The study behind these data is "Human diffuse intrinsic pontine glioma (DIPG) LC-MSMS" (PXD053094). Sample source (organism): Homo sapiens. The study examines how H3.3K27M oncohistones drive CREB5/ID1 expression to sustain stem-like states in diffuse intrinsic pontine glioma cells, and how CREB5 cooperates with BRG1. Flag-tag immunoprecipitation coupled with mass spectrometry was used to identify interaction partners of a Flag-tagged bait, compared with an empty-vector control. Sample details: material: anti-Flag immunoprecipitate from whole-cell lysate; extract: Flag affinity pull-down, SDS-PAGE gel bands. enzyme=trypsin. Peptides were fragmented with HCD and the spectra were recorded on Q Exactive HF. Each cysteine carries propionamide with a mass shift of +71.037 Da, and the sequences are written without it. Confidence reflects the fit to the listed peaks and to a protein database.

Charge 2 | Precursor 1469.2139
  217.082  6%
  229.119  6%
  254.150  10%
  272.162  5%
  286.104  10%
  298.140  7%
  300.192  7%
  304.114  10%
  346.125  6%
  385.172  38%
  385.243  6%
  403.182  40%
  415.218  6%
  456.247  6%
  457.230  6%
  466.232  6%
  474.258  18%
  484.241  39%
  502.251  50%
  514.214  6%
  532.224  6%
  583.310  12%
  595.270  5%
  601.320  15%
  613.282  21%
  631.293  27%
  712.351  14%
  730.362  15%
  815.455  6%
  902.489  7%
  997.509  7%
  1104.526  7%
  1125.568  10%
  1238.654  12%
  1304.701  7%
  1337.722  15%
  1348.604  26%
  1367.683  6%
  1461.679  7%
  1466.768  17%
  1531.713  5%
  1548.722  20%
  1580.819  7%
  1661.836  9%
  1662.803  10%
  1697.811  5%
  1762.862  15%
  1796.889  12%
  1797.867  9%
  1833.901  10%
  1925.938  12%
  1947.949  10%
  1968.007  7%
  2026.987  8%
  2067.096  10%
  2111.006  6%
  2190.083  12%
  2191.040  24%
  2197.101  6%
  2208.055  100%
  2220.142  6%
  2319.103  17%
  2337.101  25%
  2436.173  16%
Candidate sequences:
1. VSDTVVEPYNATLSIHQLVENTDETY: secure, 99%
Modifications: none
Chemical formula: C128H197N31O48
Share of listed intensity explained: 68%
Measured neutral mass: 2936.413 Da
Specificity: one end was not made by the enzyme
Order taken from the database: V1-T4, T12-L13, H16-L18, E20-Y26
Peak annotations: 217.082 -> DT internal, 229.119 -> VE internal, 286.104 -> SDT-H2O internal, 300.192 -> TVV internal, 304.114 -> SDT internal, 346.125 -> TDE internal, 385.172 -> b4-H2O, 403.182 -> b4, 415.218 -> DTVV internal, 456.247 -> LVEN internal, 474.258 -> a5, 484.241 -> b5-H2O, 502.251 -> b5, 583.310 -> b6-H2O, 601.320 -> b6, 712.351 -> b7-H2O, 730.362 -> b7, 1104.526 -> b10, 1348.604 -> y11, 1461.679 -> y12, 1531.713 -> y13-NH3, 1548.722 -> y13, 1762.862 -> y15, 1833.901 -> y16, 1947.949 -> y17, 1968.007 -> b18, 2067.096 -> b19, 2111.006 -> y18, 2191.040 -> y19-NH3, 2208.055 -> y19, 2319.103 -> y20-H2O, 2337.101 -> y20, 2436.173 -> y21